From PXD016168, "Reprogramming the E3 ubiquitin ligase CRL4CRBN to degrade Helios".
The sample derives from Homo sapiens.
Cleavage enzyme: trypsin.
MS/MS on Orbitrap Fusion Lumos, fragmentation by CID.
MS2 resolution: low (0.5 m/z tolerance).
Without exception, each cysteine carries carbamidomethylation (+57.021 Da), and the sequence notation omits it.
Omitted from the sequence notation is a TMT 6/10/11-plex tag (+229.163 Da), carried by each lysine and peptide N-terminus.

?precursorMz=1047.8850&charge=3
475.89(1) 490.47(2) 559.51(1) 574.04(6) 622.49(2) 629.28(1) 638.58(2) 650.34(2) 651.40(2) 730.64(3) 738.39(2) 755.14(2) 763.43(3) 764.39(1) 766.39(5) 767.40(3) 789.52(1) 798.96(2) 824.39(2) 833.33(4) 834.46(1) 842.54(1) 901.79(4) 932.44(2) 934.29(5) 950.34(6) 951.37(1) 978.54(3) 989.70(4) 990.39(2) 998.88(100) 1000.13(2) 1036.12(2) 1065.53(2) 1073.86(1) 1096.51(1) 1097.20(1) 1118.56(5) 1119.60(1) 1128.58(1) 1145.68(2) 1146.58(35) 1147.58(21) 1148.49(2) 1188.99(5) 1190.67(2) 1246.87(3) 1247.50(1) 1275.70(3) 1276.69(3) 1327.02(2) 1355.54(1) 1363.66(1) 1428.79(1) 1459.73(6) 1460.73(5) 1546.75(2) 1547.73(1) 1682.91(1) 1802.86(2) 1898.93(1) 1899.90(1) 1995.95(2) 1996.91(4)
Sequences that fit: {"GGPTSHPSPVPPPASSPSPLSGSALCGGK": "99%"}
PTMs: only the fixed ones
Formula: C131[13C]8H223N35[15N]2O43S
Monoisotopic mass: 3140.6330 Da
Precursor error: +0.0 ppm
Share of listed intensity explained: 76%
Source protein: Transcription initiation factor TFIID subunit 6 (TAF6, P49848)
Position in protein: 619-647
Precursor neutral mass: 3140.633 Da
Residues whose order the peaks leave open: G1-H6, P7-V10, P12-S15, P17-S18, P19-L20, G22-A24, C26-K29
Ions assigned:
475.89(1)[unknown] 490.47(2)[unknown] 559.51(1)[unknown] 574.04(6)[b10++] 622.49(2)[b11++] 629.28(1)[unknown] 638.58(2)[y11++] 650.34(2)[y4] 651.40(2)[unknown] 730.64(3)[y13++] 738.39(2)[unknown] 755.14(2)[unknown] 763.43(3)[y5] 764.39(1)[y5 isotope] 766.39(5)[b6] 767.40(3)[b6 isotope] 789.52(1)[unknown] 798.96(2)[unknown] 824.39(2)[unknown] 833.33(4)[unknown] 834.46(1)[unknown] 842.54(1)[unknown] 901.79(4)[unknown] 932.44(2)[b8-H2O] 934.29(5)[b18++] 950.34(6)[unknown] 951.37(1)[unknown] 978.54(3)[y8] 989.70(4)[y19-H2O++] 990.39(2)[unknown] 998.88(100)[y19++] 1000.13(2)[unknown] 1036.12(2)[unknown] 1065.53(2)[y9] 1073.86(1)[unknown] 1096.51(1)[unknown] 1097.20(1)[unknown] 1118.56(5)[a10] 1119.60(1)[unknown] 1128.58(1)[unknown] 1145.68(2)[unknown] 1146.58(35)[b10] 1147.58(21)[b10 isotope] 1148.49(2)[unknown] 1188.99(5)[unknown] 1190.67(2)[unknown] 1246.87(3)[b25++] 1247.50(1)[unknown] 1275.70(3)[y11] 1276.69(3)[y11 isotope] 1327.02(2)[unknown] 1355.54(1)[unknown] 1363.66(1)[unknown] 1428.79(1)[unknown] 1459.73(6)[y13] 1460.73(5)[y13 isotope] 1546.75(2)[y14] 1547.73(1)[y14 isotope] 1682.91(1)[unknown] 1802.86(2)[unknown] 1898.93(1)[y18] 1899.90(1)[y18 isotope] 1995.95(2)[unknown] 1996.91(4)[unknown]